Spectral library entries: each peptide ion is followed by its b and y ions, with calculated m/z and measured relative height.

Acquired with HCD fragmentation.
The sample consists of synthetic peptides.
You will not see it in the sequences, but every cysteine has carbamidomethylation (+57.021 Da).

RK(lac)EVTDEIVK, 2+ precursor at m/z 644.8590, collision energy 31
147.113	989	y1
246.181	701	y2
302.171	11	y5(2+)
343.695	25	b5(2+)
357.224	48	b2
359.265	132	y3
401.209	136	b6(2+)
465.730	143	b7(2+)
486.267	118	b3
488.308	142	y4
566.808	11	y9(2+)
585.336	75	b4
686.383	63	b5
704.383	18	y6
801.410	670	b6
803.451	13	y7
930.453	999	b7
1043.537	808	b8
1132.610	5	y9
1142.605	400	b9

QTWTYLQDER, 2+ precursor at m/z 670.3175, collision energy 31
175.119	543	y1
230.114	239	b2
304.162	999	y2
416.193	105	b3
419.188	273	y3
547.247	368	y4
555.764	45	y8(2+)
606.288	18	y9(2+)
660.331	821	y5
823.394	739	y6
921.446	11	b7
924.442	797	y7
1110.521	769	y8
1211.569	65	y9

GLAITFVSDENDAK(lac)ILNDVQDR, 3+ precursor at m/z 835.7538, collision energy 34
171.113	253	b2
175.119	321	y1
242.150	380	b3
290.146	71	y2
355.234	49	b4
418.204	155	y3
456.282	72	b5
517.273	342	y4
586.817	11	y9(2+)
603.350	45	b6
632.300	198	y5
702.419	55	b7
746.343	644	y6
789.451	19	b8
859.427	999	y7
972.511	701	y8
1033.520	20	b10
1147.563	12	b11
1172.627	269	y9
1224.616	10	y21(2+)
1243.664	100	y10
1262.590	18	b12
1333.627	49	b13
1358.691	59	y11
1472.734	46	y12
1601.777	10	y13
1716.803	15	y14
1803.836	22	y15

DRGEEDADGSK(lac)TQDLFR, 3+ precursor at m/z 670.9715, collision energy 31
175.119	389	y1
272.135	84	b2
322.187	354	y2
351.638	40	b6(2+)
387.157	96	b7(2+)
390.206	48	y6(2+)
435.271	232	y3
444.670	4	b8(2+)
458.199	169	b4
473.181	19	b9(2+)
490.264	98	y7(2+)
516.697	5	b10(2+)
533.780	17	y8(2+)
550.298	394	y4
587.242	129	b5
619.804	18	y10(2+)
667.279	6	b12(2+)
678.357	502	y5
702.269	338	b6
773.306	248	b7
779.405	999	y6
870.390	2	y15(2+)
888.333	340	b8
945.354	204	b9
979.521	246	y7
1032.386	333	b10
1066.553	98	y8
1123.574	68	y9
1232.503	83	b11
1238.601	40	y10
1333.550	10	b12

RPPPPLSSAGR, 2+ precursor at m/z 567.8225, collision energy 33
175.119	225	y1
254.161	94	b2
344.193	28	y7(2+)
392.719	213	y8(2+)
441.246	155	y9(2+)
477.242	27	y5
480.767	28	b10(2+)
489.772	255	y10(2+)
658.404	43	b6
687.378	48	y7
745.436	47	b7
784.431	199	y8
832.468	57	b8
881.484	314	y9
903.505	35	b9
960.526	183	b10
978.537	999	y10

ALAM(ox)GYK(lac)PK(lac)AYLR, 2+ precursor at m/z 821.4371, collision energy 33
175.119	278	y1
185.128	124	b2
256.166	167	b3
288.203	52	y2
403.201	42	b4
451.266	66	y3
522.303	49	y4
623.286	51	b6
819.472	999	y6
1019.588	322	y7
1182.652	205	y8
1239.673	490	y9

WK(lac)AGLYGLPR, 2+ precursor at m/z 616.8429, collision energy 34
175.119	323	y1
272.172	106	y2
387.203	124	b2
442.277	120	y4
458.240	52	b3
605.341	140	y5
718.425	37	y6
775.446	311	y7
846.483	999	y8
1046.599	250	y9

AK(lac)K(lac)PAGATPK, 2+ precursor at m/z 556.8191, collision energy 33
147.113	42	y1
244.166	199	y2
272.160	325	b2
321.184	14	y7(2+)
345.213	72	y3
416.250	7	y4
421.243	67	y8(2+)
472.277	246	b3
473.272	94	y5
521.301	39	y9(2+)
544.309	50	y6
640.366	5	b5
641.362	999	y7
697.388	4	b6
768.425	6	b7
841.478	467	y8
869.473	4	b8
1041.594	5	y9

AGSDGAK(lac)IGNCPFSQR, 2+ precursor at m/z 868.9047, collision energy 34
129.066	118	b2
175.119	602	y1
216.098	176	b3
303.178	246	y2
388.146	192	b5
390.210	529	y3
634.331	999	y5
659.299	275	b7
965.426	303	y8
1406.685	354	y12

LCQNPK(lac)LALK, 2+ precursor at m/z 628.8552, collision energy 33
147.113	999	y1
260.197	467	y2
331.234	41	y3
444.318	282	y4
463.742	105	b7(2+)
741.487	211	y6
855.530	92	y7
983.588	105	y8

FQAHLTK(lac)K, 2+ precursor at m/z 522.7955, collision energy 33
147.113	205	y1
276.134	577	b2
347.171	130	b3
347.229	139	y2
349.713	199	y5(2+)
385.232	219	y6(2+)
448.277	315	y3
449.261	92	y7(2+)
484.230	132	b4
561.361	349	y4
597.314	60	b5
698.362	58	b6
698.420	394	y5
769.457	999	y6
897.515	76	y7